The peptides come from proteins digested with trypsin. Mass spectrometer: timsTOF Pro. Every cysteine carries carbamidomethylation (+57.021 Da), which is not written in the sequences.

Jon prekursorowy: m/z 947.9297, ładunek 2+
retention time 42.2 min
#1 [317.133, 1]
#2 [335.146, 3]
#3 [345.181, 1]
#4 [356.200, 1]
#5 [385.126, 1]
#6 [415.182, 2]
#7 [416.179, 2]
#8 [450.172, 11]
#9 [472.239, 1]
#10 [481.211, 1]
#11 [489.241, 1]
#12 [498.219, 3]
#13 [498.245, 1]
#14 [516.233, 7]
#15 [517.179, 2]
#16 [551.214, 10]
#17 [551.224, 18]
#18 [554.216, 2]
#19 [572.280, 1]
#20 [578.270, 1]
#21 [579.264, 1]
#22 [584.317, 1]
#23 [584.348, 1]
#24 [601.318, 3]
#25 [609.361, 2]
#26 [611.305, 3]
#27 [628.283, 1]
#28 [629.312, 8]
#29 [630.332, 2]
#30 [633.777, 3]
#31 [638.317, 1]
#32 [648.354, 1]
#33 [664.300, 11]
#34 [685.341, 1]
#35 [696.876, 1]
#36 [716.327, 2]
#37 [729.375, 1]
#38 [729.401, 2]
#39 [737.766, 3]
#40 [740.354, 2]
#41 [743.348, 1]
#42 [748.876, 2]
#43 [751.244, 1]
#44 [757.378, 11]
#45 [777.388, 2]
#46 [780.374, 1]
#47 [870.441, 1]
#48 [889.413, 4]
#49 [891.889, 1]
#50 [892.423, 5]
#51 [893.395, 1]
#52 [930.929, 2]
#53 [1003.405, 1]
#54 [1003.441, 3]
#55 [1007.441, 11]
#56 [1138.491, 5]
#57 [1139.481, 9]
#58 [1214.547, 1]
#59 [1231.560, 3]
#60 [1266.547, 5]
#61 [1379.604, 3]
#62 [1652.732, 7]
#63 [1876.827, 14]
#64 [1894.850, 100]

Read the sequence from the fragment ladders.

With a charge of 2+, the precursor at m/z 947.9297 amounts to 1893.845 Da as a neutral molecule.

From a start of water plus a proton (19.018), the y ions read from the C-terminal end:
y2 335.146: +316.128 = a gap consistent with C(+57.02) + R
y3 450.172: +115.026 = D
y4 551.224: +101.052 = T
y5 664.300: +113.076 = L/I
y6 777.388: +113.088 = L/I
y7 892.423: +115.035 = D
y8 1007.441: +115.018 = D
y9 1138.491: +131.050 = M
y10 1266.547: +128.056 = Q
y 1652.732: +386.185 = residues left unassigned
Whole peptide (MH+) minus the last y ion: 242.12 = a gap consistent with E + L/I, or K + N, or N + Q

Reading from the N-terminal end, the b series starts at a proton (1.007):
b 415.182: +414.175 = residues left unassigned
b 516.233: +101.051 = T
b 629.312: +113.079 = L/I
b 757.378: +128.066 = Q
b 1003.441: +246.063 = a gap consistent with D + M
b 1231.560: +228.119 = a gap consistent with D + L/I, or E + V

The complement of y 1652.732 lies 172.05 from b 415.182: a gap consistent with D + G

That gives [gap 242.12][gap 172.05]TLQMDDLLTD[gap 316.128]; these steps do not settle the rest. Any L could be I.

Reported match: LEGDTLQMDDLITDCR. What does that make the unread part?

- LE: calculated 242.127, observed 242.12
- GD: calculated 172.048, observed 172.05
- C[+57.0215]R: calculated 316.132, observed 316.128
Its calculated mass is 1893.845 Da, and the precursor gives 1893.845.

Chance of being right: 0.99
Peak labels: 335.146 is y2, 450.172 is y3, 551.224 is y4, 664.300 is y5, 777.388 is y6, 892.423 is y7, 1007.441 is y8, 1138.491 is y9, 1266.547 is y10, 633.777 is y10++, 1379.604 is y11, 1652.732 is y14, 415.182 is b4, 516.233 is b5, 629.312 is b6, 757.378 is b7, 1003.441 is b9, 1231.560 is b11, 498.219 is b5-H2O, 611.305 is b6-H2O, 740.354 is b7-NH3, 1214.547 is b11-NH3, 601.318 is a6, 729.375 is a7, 1894.850 is prec